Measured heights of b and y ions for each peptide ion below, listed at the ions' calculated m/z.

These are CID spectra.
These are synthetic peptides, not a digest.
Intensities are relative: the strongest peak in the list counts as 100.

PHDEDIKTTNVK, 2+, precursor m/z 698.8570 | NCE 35
235.119 ... 29 <b2>
246.181 ... 2 <y2>
350.146 ... 7 <b3>
354.153 ... 1 <b6++>
360.224 ... 4 <y3>
402.253 ... 1 <y7++>
418.201 ... 1 <b7++>
459.766 ... 1 <y8++>
461.272 ... 10 <y4>
468.725 ... 1 <b8++>
479.188 ... 9 <b4>
519.249 ... 1 <b9++>
524.288 ... 1 <y9++>
562.320 ... 22 <y5>
576.270 ... 14 <b10++>
581.801 ... 7 <y10++>
594.215 ... 33 <b5>
625.804 ... 25 <b11++>
650.331 ... 100 <y11++>
690.414 ... 79 <y6>
707.299 ... 17 <b6>
803.499 ... 36 <y7>
835.394 ... 12 <b7>
918.525 ... 17 <y8>
936.442 ... 3 <b8>
1037.490 ... 4 <b9>
1047.568 ... 24 <y9>
1151.533 ... 5 <b10>
1162.595 ... 69 <y10>
1250.601 ... 6 <b11>
1299.654 ... 2 <y11>

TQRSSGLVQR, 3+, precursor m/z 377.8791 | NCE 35
152.092 ... 1 <y2++>
175.119 ... 10 <y1>
193.611 ... 2 <b3++>
201.627 ... 19 <y3++>
230.114 ... 3 <b2>
237.127 ... 2 <b4++>
258.169 ... 8 <y4++>
280.643 ... 5 <b5++>
286.679 ... 8 <y5++>
303.178 ... 54 <y2>
309.154 ... 2 <b6++>
330.195 ... 3 <y6++>
365.696 ... 48 <b7++>
373.711 ... 1 <y7++>
386.215 ... 5 <b3>
402.246 ... 100 <y3>
415.230 ... 11 <b8++>
451.762 ... 15 <y8++>
473.247 ... 12 <b4>
479.259 ... 4 <b9++>
515.330 ... 17 <y4>
515.791 ... 17 <y9++>
560.279 ... 6 <b5>
572.352 ... 14 <y5>
617.300 ... 9 <b6>
659.383 ... 2 <y6>
730.384 ... 12 <b7>
746.416 ... 1 <y7>
829.453 ... 1 <b8>

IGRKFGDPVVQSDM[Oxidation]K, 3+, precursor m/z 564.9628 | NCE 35
171.113 ... 1 <b2>
205.091 ... 1 <y3++>
228.158 ... 1 <b4++>
294.148 ... 16 <y2>
301.692 ... 1 <b5++>
312.637 ... 1 <y5++>
327.214 ... 1 <b3>
330.203 ... 1 <b6++>
362.171 ... 1 <y6++>
387.716 ... 100 <b7++>
409.175 ... 1 <y3>
436.243 ... 3 <b8++>
455.309 ... 1 <b4>
460.231 ... 30 <y8++>
485.777 ... 33 <b9++>
496.207 ... 7 <y4>
535.311 ... 15 <b10++>
546.255 ... 2 <y10++>
599.341 ... 6 <b11++>
602.377 ... 1 <b5>
619.790 ... 1 <y11++>
624.266 ... 10 <y5>
642.857 ... 4 <b12++>
659.399 ... 6 <b6>
683.837 ... 1 <y12++>
700.370 ... 68 <b13++>
723.334 ... 25 <y6>
761.888 ... 1 <y13++>
773.888 ... 3 <b14++>
774.426 ... 38 <b7>
790.398 ... 3 <y14++>
822.403 ... 2 <y7>
871.478 ... 1 <b8>
919.455 ... 39 <y8>
970.547 ... 2 <b9>
1069.615 ... 1 <b10>
1091.504 ... 1 <y10>

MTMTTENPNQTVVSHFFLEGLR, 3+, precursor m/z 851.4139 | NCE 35
288.203 ... 3 <y2>
294.179 ... 1 <y5++>
345.224 ... 22 <y3>
364.136 ... 14 <b3>
441.248 ... 4 <y7++>
465.184 ... 42 <b4>
474.267 ... 15 <y4>
509.777 ... 26 <y8++>
566.231 ... 26 <b5>
587.351 ... 15 <y5>
602.827 ... 61 <y10++>
652.362 ... 27 <y11++>
695.274 ... 59 <b6>
702.885 ... 36 <y12++>
734.420 ... 29 <y6>
766.915 ... 21 <y13++>
809.317 ... 100 <b7>
823.936 ... 81 <y14++>
836.377 ... 13 <b15++>
881.488 ... 29 <y7>
906.370 ... 5 <b8>
909.911 ... 4 <b16++>
1018.547 ... 25 <y8>
1020.412 ... 2 <b9>
1104.509 ... 13 <b19++>
1105.579 ... 41 <y9>
1133.019 ... 2 <b20++>
1148.471 ... 6 <b10>
1189.561 ... 9 <b21++>
1204.647 ... 41 <y10>
1249.519 ... 4 <b11>
1303.716 ... 10 <y11>
1348.587 ... 9 <b12>
1404.763 ... 6 <y12>
1447.656 ... 3 <b13>
1532.822 ... 3 <y13>
1743.918 ... 2 <y15>

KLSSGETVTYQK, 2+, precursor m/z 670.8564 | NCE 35
242.186 ... 6 <b2>
275.171 ... 8 <y2>
301.661 ... 1 <b6++>
329.218 ... 5 <b3>
352.185 ... 1 <b7++>
370.203 ... 1 <y6++>
416.250 ... 3 <b4>
438.235 ... 16 <y3>
452.243 ... 3 <b9++>
463.235 ... 1 <y8++>
473.272 ... 7 <b5>
506.751 ... 4 <y9++>
533.774 ... 3 <b10++>
539.282 ... 33 <y4>
550.267 ... 3 <y10++>
597.804 ... 7 <b11++>
602.314 ... 13 <b6>
606.809 ... 21 <y11++>
638.351 ... 100 <y5>
703.362 ... 7 <b7>
739.398 ... 21 <y6>
802.430 ... 23 <b8>
868.441 ... 10 <y7>
903.478 ... 23 <b9>
925.463 ... 26 <y8>
1012.495 ... 25 <y9>
1066.542 ... 32 <b10>
1099.527 ... 67 <y10>
1194.600 ... 58 <b11>
1212.611 ... 44 <y11>

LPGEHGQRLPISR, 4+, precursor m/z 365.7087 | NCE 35
175.119 ... 1 <y1>
188.121 ... 1 <y3++>
211.144 ... 1 <b2>
236.648 ... 1 <y4++>
262.151 ... 1 <y2>
267.637 ... 1 <b5++>
290.515 ... 1 <y7+++>
292.488 ... 1 <b8+++>
296.148 ... 1 <b6++>
309.523 ... 1 <y8+++>
330.182 ... 1 <b9+++>
355.209 ... 1 <y9+++>
360.177 ... 1 <b7++>
371.240 ... 1 <y6++>
375.235 ... 1 <y3>
397.208 ... 1 <b4>
398.223 ... 1 <y10+++>
400.228 ... 1 <b11+++>
417.230 ... 13 <y11+++>
435.269 ... 1 <y7++>
438.228 ... 1 <b8++>
449.581 ... 100 <y12+++>
463.780 ... 2 <y8++>
472.288 ... 1 <y4>
494.770 ... 1 <b9++>
532.310 ... 1 <y9++>
534.267 ... 1 <b5>
543.296 ... 1 <b10++>
585.372 ... 1 <y5>
596.831 ... 1 <y10++>
599.838 ... 1 <b11++>
625.342 ... 1 <y11++>

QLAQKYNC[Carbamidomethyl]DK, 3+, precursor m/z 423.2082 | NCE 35
131.574 ... 1 <y2++>
147.113 ... 6 <y1>
211.589 ... 1 <y3++>
242.150 ... 5 <b2>
262.140 ... 2 <y2>
268.610 ... 3 <y4++>
285.174 ... 1 <b5++>
313.187 ... 7 <b3>
350.142 ... 26 <y5++>
366.706 ... 1 <b6++>
414.189 ... 49 <y6++>
422.170 ... 3 <y3>
441.246 ... 3 <b4>
478.219 ... 62 <y7++>
503.742 ... 1 <b8++>
513.737 ... 100 <y8++>
536.213 ... 25 <y4>
561.256 ... 29 <b9++>
569.341 ... 3 <b5>
570.279 ... 7 <y9++>
699.277 ... 13 <y5>
732.404 ... 1 <b6>
827.372 ... 1 <y6>
1006.477 ... 1 <b8>

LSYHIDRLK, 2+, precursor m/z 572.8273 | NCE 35
201.123 ... 7 <b2>
251.126 ... 4 <b4++>
260.197 ... 6 <y2>
266.166 ... 1 <y4++>
364.187 ... 1 <b3>
365.182 ... 1 <b6++>
391.238 ... 44 <y6++>
416.298 ... 53 <y3>
443.233 ... 27 <b7++>
472.769 ... 100 <y7++>
499.775 ... 24 <b8++>
501.246 ... 29 <b4>
516.285 ... 57 <y8++>
531.325 ... 49 <y4>
614.330 ... 23 <b5>
644.409 ... 72 <y5>
729.357 ... 43 <b6>
781.468 ... 44 <y6>
885.458 ... 13 <b7>
944.531 ... 9 <y7>
998.542 ... 21 <b8>
1031.563 ... 2 <y8>

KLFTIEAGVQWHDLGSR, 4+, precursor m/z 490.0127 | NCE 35
160.090 ... 1 <y3++>
175.119 ... 1 <y1>
195.131 ... 1 <b3++>
228.786 ... 1 <y6+++>
242.186 ... 2 <b2>
262.151 ... 1 <y2>
274.145 ... 1 <y5++>
302.197 ... 7 <b5++>
319.172 ... 4 <y3>
333.498 ... 3 <y8+++>
342.675 ... 4 <y6++>
366.718 ... 30 <b6++>
385.528 ... 12 <y10+++>
389.255 ... 4 <b3>
402.237 ... 27 <b7++>
409.207 ... 46 <y11+++>
430.747 ... 8 <b8++>
432.257 ... 3 <y4>
435.714 ... 26 <y7++>
452.221 ... 41 <y12+++>
480.282 ... 18 <b9++>
490.302 ... 1 <b4>
499.744 ... 30 <y8++>
523.599 ... 1 <y14+++>
544.311 ... 10 <b10++>
547.283 ... 4 <y5>
549.278 ... 23 <y9++>
572.622 ... 3 <y15+++>
577.789 ... 100 <y10++>
594.977 ... 1 <b16+++>
603.386 ... 29 <b5>
610.316 ... 2 <y16+++>
613.307 ... 82 <y11++>
637.351 ... 1 <b11++>
677.829 ... 61 <y12++>
684.342 ... 3 <y6>
705.880 ... 1 <b12++>
732.429 ... 21 <b6>
734.371 ... 3 <y13++>
784.894 ... 1 <y14++>
803.466 ... 3 <b7>
819.936 ... 1 <b14++>
848.446 ... 1 <b15++>
858.429 ... 1 <y15++>
860.488 ... 3 <b8>
870.422 ... 1 <y7>
959.556 ... 1 <b9>
998.480 ... 1 <y8>

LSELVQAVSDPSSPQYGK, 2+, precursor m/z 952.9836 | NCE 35
330.166 ... 2 <b3>
367.198 ... 4 <y3>
443.250 ... 3 <b4>
495.256 ... 1 <y4>
533.246 ... 1 <y10++>
542.318 ... 6 <b5>
582.780 ... 1 <y11++>
592.309 ... 36 <y5>
618.299 ... 1 <y12++>
670.377 ... 6 <b6>
679.341 ... 10 <y6>
682.328 ... 1 <y13++>
731.862 ... 1 <y14++>
741.414 ... 14 <b7>
766.373 ... 2 <y7>
788.404 ... 1 <y15++>
840.483 ... 34 <b8>
852.926 ... 2 <y16++>
863.426 ... 100 <y8>
896.442 ... 1 <y17++>
927.515 ... 11 <b9>
978.453 ... 35 <y9>
1042.542 ... 39 <b10>
1065.485 ... 92 <y10>
1139.594 ... 1 <b11>
1164.553 ... 36 <y11>
1226.626 ... 5 <b12>
1235.590 ... 29 <y12>
1313.658 ... 24 <b13>
1363.649 ... 24 <y13>
1410.711 ... 1 <b14>
1462.717 ... 6 <y14>
1538.770 ... 5 <b15>
1575.801 ... 1 <y15>
1701.833 ... 12 <b16>
1704.844 ... 1 <y16>
1758.854 ... 2 <b17>

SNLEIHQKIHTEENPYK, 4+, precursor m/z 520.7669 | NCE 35
147.113 ... 1 <y1>
155.592 ... 1 <y2++>
202.082 ... 86 <b2>
204.118 ... 3 <y3++>
261.140 ... 1 <y4++>
310.176 ... 1 <y2>
315.166 ... 20 <b3>
317.507 ... 1 <b8+++>
325.661 ... 1 <y5++>
347.680 ... 1 <b6++>
355.201 ... 1 <b9+++>
377.521 ... 1 <y9+++>
390.182 ... 1 <y6++>
400.888 ... 3 <b10+++>
407.229 ... 15 <y3>
411.709 ... 2 <b7++>
434.570 ... 3 <b11+++>
444.209 ... 13 <b4>
462.905 ... 18 <y11+++>
475.756 ... 3 <b8++>
477.584 ... 7 <b12+++>
508.592 ... 100 <y12+++>
509.235 ... 100 <y8++>
557.293 ... 4 <b5>
558.613 ... 7 <b14+++>
565.777 ... 5 <y9++>
590.964 ... 8 <b15+++>
600.828 ... 9 <b10++>
629.825 ... 20 <y10++>
645.318 ... 1 <b16+++>
650.314 ... 28 <y5>
651.352 ... 12 <b11++>
665.009 ... 42 <y16+++>
693.854 ... 25 <y11++>
694.352 ... 25 <b6>
715.873 ... 2 <b12++>
762.384 ... 9 <y12++>
779.357 ... 7 <y6>
780.394 ... 3 <b13++>
818.926 ... 3 <y13++>
822.410 ... 1 <b7>
837.416 ... 13 <b14++>
880.405 ... 4 <y7>
883.447 ... 2 <y14++>
1017.464 ... 1 <y8>
1130.548 ... 1 <y9>

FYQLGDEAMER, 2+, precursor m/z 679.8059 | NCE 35
304.162 ... 6 <y2>
311.139 ... 10 <b2>
318.145 ... 1 <y5++>
404.169 ... 1 <y7++>
435.202 ... 14 <y3>
439.198 ... 41 <b3>
460.711 ... 1 <y8++>
506.239 ... 13 <y4>
524.740 ... 33 <y9++>
552.282 ... 33 <b4>
606.272 ... 7 <y10++>
609.303 ... 12 <b5>
635.282 ... 21 <y5>
724.330 ... 5 <b6>
750.309 ... 20 <y6>
807.330 ... 100 <y7>
853.373 ... 8 <b7>
920.414 ... 73 <y8>
924.410 ... 6 <b8>
1048.473 ... 31 <y9>
1055.450 ... 7 <b9>
1184.493 ... 8 <b10>
1211.536 ... 3 <y10>

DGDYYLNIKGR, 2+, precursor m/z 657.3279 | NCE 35
232.140 ... 10 <y2>
288.083 ... 13 <b3>
294.185 ... 1 <y5++>
350.727 ... 3 <y6++>
360.235 ... 16 <y3>
432.259 ... 9 <y7++>
451.146 ... 7 <b4>
473.319 ... 15 <y4>
513.790 ... 78 <y8++>
570.272 ... 9 <b10++>
571.304 ... 12 <y9++>
587.362 ... 41 <y5>
599.814 ... 100 <y10++>
614.209 ... 15 <b5>
700.446 ... 54 <y6>
727.293 ... 6 <b6>
841.336 ... 4 <b7>
863.510 ... 39 <y7>
954.420 ... 8 <b8>
1026.573 ... 7 <y8>
1082.515 ... 1 <b9>
1139.537 ... 2 <b10>
1141.600 ... 1 <y9>
1198.621 ... 1 <y10>